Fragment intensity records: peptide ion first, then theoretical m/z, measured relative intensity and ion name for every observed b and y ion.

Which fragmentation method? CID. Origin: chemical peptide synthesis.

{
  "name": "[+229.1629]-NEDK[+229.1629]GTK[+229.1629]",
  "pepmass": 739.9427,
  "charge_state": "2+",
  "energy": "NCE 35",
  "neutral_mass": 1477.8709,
  "peaks": [[344.21,0.090,"b1"],[376.28,0.190,"y1"],[446.31,1.000,"y4++"],[473.26,0.150,"b2"],[477.32,0.050,"y2"],[501.78,0.030,"b5++"],[503.82,0.170,"y5++"],[534.34,0.180,"y3"],[552.31,0.030,"b6++"],[568.34,0.060,"y6++"],[588.28,0.870,"b3"],[891.60,0.890,"y4"],[945.54,0.090,"b4"],[1002.56,0.040,"b5"],[1006.63,0.160,"y5"],[1103.61,0.090,"b6"],[1135.67,0.080,"y6"]]
}

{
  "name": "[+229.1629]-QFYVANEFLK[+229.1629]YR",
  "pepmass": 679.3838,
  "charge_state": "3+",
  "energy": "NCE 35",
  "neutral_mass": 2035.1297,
  "peaks": [[338.18,0.093,"y2"],[348.22,0.023,"y3++"],[358.23,0.326,"b1"],[404.77,0.070,"y4++"],[478.30,0.744,"y5++"],[505.30,0.349,"b2"],[542.82,0.209,"y6++"],[599.84,0.209,"y7++"],[635.36,0.628,"y8++"],[668.36,0.349,"b3"],[684.90,0.070,"y9++"],[695.44,0.163,"y3"],[766.43,0.512,"y10++"],[767.43,0.674,"b4"],[808.52,0.186,"y4"],[838.47,0.372,"b5"],[839.96,0.837,"y11++"],[849.98,0.465,"b10++"],[931.52,1.000,"b11++"],[952.51,0.163,"b6"],[955.59,0.233,"y5"],[1081.55,0.395,"b7"],[1084.64,0.116,"y6"],[1198.68,0.186,"y7"],[1228.62,0.070,"b8"],[1269.72,0.140,"y8"],[1341.70,0.047,"b9"],[1368.78,0.047,"y9"],[1531.85,0.023,"y10"]]
}

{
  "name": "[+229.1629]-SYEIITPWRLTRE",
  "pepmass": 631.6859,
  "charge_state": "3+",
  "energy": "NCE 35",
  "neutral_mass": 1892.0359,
  "peaks": [[317.20,0.037,"b1"],[405.21,0.037,"y3"],[479.27,0.148,"y7++"],[480.27,0.111,"b2"],[518.29,0.148,"y4"],[529.79,0.074,"y8++"],[586.33,0.111,"y9++"],[609.31,1.000,"b3"],[642.87,0.667,"y10++"],[674.39,0.074,"y5"],[688.38,0.111,"b9++"],[707.40,0.148,"y11++"],[722.39,0.852,"b4"],[744.92,0.037,"b10++"],[788.93,0.259,"y12++"],[795.45,0.222,"b11++"],[835.48,0.333,"b5"],[860.47,0.148,"y6"],[873.50,0.074,"b12++"],[936.52,0.185,"b6"]]
}

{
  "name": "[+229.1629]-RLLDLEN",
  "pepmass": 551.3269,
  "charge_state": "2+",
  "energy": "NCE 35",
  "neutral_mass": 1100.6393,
  "peaks": [[364.24,1.000,"b4++"],[375.19,0.010,"y3"],[386.27,0.020,"b1"],[420.78,0.100,"b5++"],[485.30,0.640,"b6++"],[499.36,0.010,"b2"],[612.44,0.020,"b3"],[727.47,0.080,"b4"],[840.55,0.030,"b5"],[969.59,0.050,"b6"]]
}

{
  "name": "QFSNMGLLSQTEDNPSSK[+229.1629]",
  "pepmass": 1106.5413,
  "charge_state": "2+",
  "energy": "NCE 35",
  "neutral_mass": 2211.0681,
  "peaks": [[376.28,0.290,"y1"],[463.31,0.246,"y2"],[550.34,0.043,"y3"],[608.25,0.101,"b5"],[617.81,0.043,"y9++"],[647.39,1.000,"y4"],[665.27,0.159,"b6"],[717.87,0.072,"y11++"],[761.44,0.753,"y5"],[778.36,0.333,"b7"],[868.44,0.058,"y14++"],[876.46,0.362,"y6"],[891.44,0.391,"b8"],[925.46,0.072,"y15++"],[968.98,0.058,"y16++"],[978.47,0.333,"b9"],[1005.51,0.203,"y7"],[1042.51,0.203,"y17++"],[1207.58,0.145,"b11"],[1234.61,0.217,"y9"],[1321.64,0.580,"y10"],[1336.62,0.087,"b12"],[1434.73,0.290,"y11"],[1451.65,0.029,"b13"],[1547.81,0.058,"y12"],[1565.69,0.391,"b14"],[1604.83,0.130,"y13"],[1749.77,0.029,"b16"],[1836.81,0.145,"b17"]]
}

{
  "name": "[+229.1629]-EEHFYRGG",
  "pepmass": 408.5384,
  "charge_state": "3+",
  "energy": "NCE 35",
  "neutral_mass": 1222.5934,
  "peaks": [[289.16,0.060,"y3"],[300.15,0.130,"y5++"],[313.16,0.800,"b3++"],[359.21,0.360,"b1"],[368.68,0.200,"y6++"],[386.70,0.130,"b4++"],[433.20,0.150,"y7++"],[452.23,0.710,"y4"],[468.23,0.020,"b5++"],[488.26,0.620,"b2"],[599.29,1.000,"y5"],[625.31,0.340,"b3"]]
}

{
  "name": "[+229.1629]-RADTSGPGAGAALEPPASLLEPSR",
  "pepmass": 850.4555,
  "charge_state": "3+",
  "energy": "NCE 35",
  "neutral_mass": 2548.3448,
  "peaks": [[286.67,0.010,"b3++"],[359.20,0.070,"y3"],[485.27,0.030,"y9++"],[486.26,0.020,"b8++"],[488.25,0.030,"y4"],[521.78,0.040,"b9++"],[533.80,0.340,"y10++"],[550.29,0.070,"b10++"],[572.34,0.060,"b3"],[585.81,0.140,"b11++"],[601.33,0.040,"y5"],[621.33,0.260,"b12++"],[673.38,0.010,"b4"],[677.87,0.400,"b13++"],[714.41,0.030,"y6"],[725.90,0.020,"y14++"],[742.39,1.000,"b14++"],[760.42,0.020,"b5"],[789.93,0.020,"y16++"],[790.92,0.130,"b15++"],[801.45,0.050,"y7"],[817.44,0.100,"b6"],[818.44,0.190,"y17++"],[839.44,0.020,"b16++"],[872.48,0.030,"y8"],[874.96,0.030,"b17++"],[895.48,0.020,"y19++"],[918.48,0.020,"b18++"],[938.99,0.020,"y20++"],[969.54,0.130,"y9"],[971.51,0.020,"b8"],[975.02,0.030,"b19++"],[989.52,0.020,"y21++"],[1031.56,0.040,"b20++"],[1042.55,0.020,"b9"],[1066.59,0.890,"y10"],[1082.55,0.020,"y23++"],[1096.08,0.140,"b21++"],[1099.57,0.010,"b10"],[1170.61,0.030,"b11"],[1188.12,0.020,"b23++"],[1195.63,0.190,"y11"],[1241.64,0.050,"b12"],[1308.72,0.090,"y12"],[1354.73,0.030,"b13"],[1379.75,0.030,"y13"],[1483.77,0.180,"b14"],[1507.81,0.010,"y15"]]
}

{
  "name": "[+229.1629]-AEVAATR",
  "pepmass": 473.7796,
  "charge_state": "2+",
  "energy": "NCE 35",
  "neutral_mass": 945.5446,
  "peaks": [[175.12,0.989,"y1"],[209.62,0.021,"y4++"],[259.16,0.168,"y5++"],[276.17,0.200,"y2"],[301.21,0.368,"b1"],[323.68,0.642,"y6++"],[347.20,0.063,"y3"],[418.24,0.158,"y4"],[430.25,0.748,"b2"],[517.31,0.516,"y5"],[529.32,0.337,"b3"],[600.36,0.716,"b4"],[646.35,0.316,"y6"],[671.39,1.000,"b5"],[772.44,0.926,"b6"]]
}

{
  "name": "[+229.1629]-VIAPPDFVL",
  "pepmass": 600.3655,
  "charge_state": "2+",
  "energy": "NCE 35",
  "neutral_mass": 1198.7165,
  "peaks": [[231.17,0.250,"y2"],[442.32,0.750,"b2"],[513.36,1.000,"b3"],[687.37,0.750,"y6"],[758.41,0.375,"y7"],[822.49,0.375,"b6"],[969.56,0.875,"b7"]]
}

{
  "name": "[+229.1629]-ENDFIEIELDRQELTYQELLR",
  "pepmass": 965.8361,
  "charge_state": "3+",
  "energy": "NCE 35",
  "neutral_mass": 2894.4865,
  "peaks": [[359.21,0.050,"b1"],[401.29,0.080,"y3"],[461.75,0.020,"y7++"],[473.26,0.060,"b2"],[530.33,0.030,"y4"],[582.82,0.020,"y9++"],[588.28,0.420,"b3"],[646.85,0.030,"y10++"],[658.39,0.050,"y5"],[724.90,1.000,"y11++"],[735.35,0.170,"b4"],[782.41,0.030,"y12++"],[802.41,0.150,"b11++"],[821.45,0.150,"y6"],[838.95,0.290,"y13++"],[848.44,0.180,"b5"],[866.44,0.080,"b12++"],[903.47,0.050,"y14++"],[922.50,0.210,"y7"],[930.96,0.400,"b13++"],[977.48,0.310,"b6"],[987.50,0.100,"b14++"],[1024.54,0.050,"y16++"],[1035.58,0.280,"y8"],[1038.03,0.130,"b15++"],[1081.08,0.040,"y17++"],[1090.56,0.140,"b7"],[1119.56,0.090,"b16++"],[1154.61,0.840,"y18++"],[1164.63,0.130,"y9"],[1183.59,0.040,"b17++"],[1212.13,0.100,"y19++"],[1219.60,0.230,"b8"],[1248.11,0.510,"b18++"],[1269.15,0.170,"y20++"],[1292.68,0.140,"y10"],[1304.65,0.170,"b19++"],[1332.69,0.090,"b9"],[1361.19,0.320,"b20++"],[1447.72,0.280,"b10"],[1448.79,0.180,"y11"],[1563.81,0.010,"y12"],[1603.82,0.030,"b11"]]
}

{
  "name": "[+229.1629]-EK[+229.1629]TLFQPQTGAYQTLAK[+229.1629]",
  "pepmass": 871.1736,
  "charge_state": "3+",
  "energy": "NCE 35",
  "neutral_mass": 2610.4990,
  "peaks": [[358.74,0.010,"b2++"],[359.21,0.020,"b1"],[376.28,0.170,"y1"],[409.26,0.020,"b3++"],[447.31,0.320,"y2"],[465.80,0.080,"b4++"],[476.79,0.020,"y6++"],[539.34,0.200,"b5++"],[540.82,0.020,"y8++"],[560.40,0.220,"y3"],[591.34,0.020,"y9++"],[603.37,1.000,"b6++"],[651.89,0.050,"b7++"],[661.44,0.430,"y4"],[703.90,0.520,"y11++"],[715.92,0.260,"b8++"],[716.47,0.190,"b2"],[766.45,0.370,"b9++"],[767.92,0.030,"y12++"],[789.50,0.330,"y5"],[794.96,0.290,"b10++"],[817.52,0.040,"b3"],[830.48,0.800,"b11++"],[841.46,0.020,"y13++"],[898.00,0.070,"y14++"],[912.01,0.480,"b12++"],[930.60,0.080,"b4"],[952.57,0.350,"y6"],[976.04,0.490,"b13++"],[1023.60,0.100,"y7"],[1026.56,0.280,"b14++"],[1077.67,0.170,"b5"],[1080.63,0.290,"y8"],[1083.10,0.270,"b15++"],[1118.62,0.220,"b16++"],[1127.15,0.040,"y16++"],[1181.67,0.190,"y9"],[1205.73,0.770,"b6"],[1309.73,0.020,"y10"],[1406.78,0.230,"y11"],[1430.84,0.040,"b8"],[1531.89,0.010,"b9"],[1534.84,0.010,"y12"],[1659.95,0.020,"b11"]]
}

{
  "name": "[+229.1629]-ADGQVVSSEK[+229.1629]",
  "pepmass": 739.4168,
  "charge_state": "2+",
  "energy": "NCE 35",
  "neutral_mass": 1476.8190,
  "peaks": [[301.21,0.119,"b1"],[376.28,0.441,"y1"],[416.23,1.000,"b2"],[439.26,0.051,"y6++"],[473.26,0.186,"b3"],[503.29,0.051,"y7++"],[505.32,0.169,"y2"],[589.32,0.085,"y9++"],[592.35,0.542,"y3"],[601.31,0.508,"b4"],[679.38,0.831,"y4"],[700.38,0.763,"b5"],[778.45,0.508,"y5"],[799.45,0.576,"b6"],[877.52,0.390,"y6"],[886.48,0.169,"b7"],[973.52,0.068,"b8"],[1005.58,0.085,"y7"],[1062.60,1.000,"y8"],[1102.56,0.271,"b9"],[1177.63,0.305,"y9"]]
}

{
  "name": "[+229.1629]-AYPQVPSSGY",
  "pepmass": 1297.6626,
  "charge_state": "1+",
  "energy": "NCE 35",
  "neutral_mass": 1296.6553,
  "peaks": [[464.27,0.260,"b2"],[510.22,0.170,"y5"],[561.32,0.020,"b3"],[609.29,0.050,"y6"],[689.38,0.440,"b4"],[788.45,1.000,"b5"],[834.40,0.310,"y8"],[885.50,0.010,"b6"],[972.54,0.050,"b7"],[997.46,0.180,"y9"],[1059.57,0.110,"b8"],[1116.59,0.090,"b9"]]
}

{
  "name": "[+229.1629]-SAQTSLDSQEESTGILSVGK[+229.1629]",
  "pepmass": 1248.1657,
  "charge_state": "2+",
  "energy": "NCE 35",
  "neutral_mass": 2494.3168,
  "peaks": [[376.28,0.060,"y1"],[388.24,0.030,"b2"],[433.30,0.230,"y2"],[516.30,0.090,"b3"],[532.37,0.090,"y3"],[617.35,0.130,"b4"],[619.40,0.290,"y4"],[704.38,0.170,"b5"],[732.48,0.320,"y5"],[782.42,0.010,"y13++"],[817.46,0.130,"b6"],[845.57,0.080,"y6"],[902.59,0.240,"y7"],[932.49,1.000,"b7"],[1003.63,0.160,"y8"],[1019.52,0.100,"b8"],[1054.55,0.030,"y18++"],[1090.07,0.050,"y19++"],[1090.67,0.360,"y9"],[1147.58,0.210,"b9"],[1219.71,0.180,"y10"],[1276.62,0.160,"b10"],[1348.75,0.150,"y11"],[1405.66,0.220,"b11"],[1476.81,0.060,"y12"],[1492.70,0.050,"b12"],[1563.84,0.670,"y13"],[1593.74,0.050,"b13"],[1650.77,0.080,"b14"],[1678.87,0.150,"y14"],[1763.85,0.110,"b15"],[1791.95,0.070,"y15"],[1876.93,0.120,"b16"],[1878.99,0.060,"y16"],[1963.97,0.050,"b17"],[1980.03,0.060,"y17"]]
}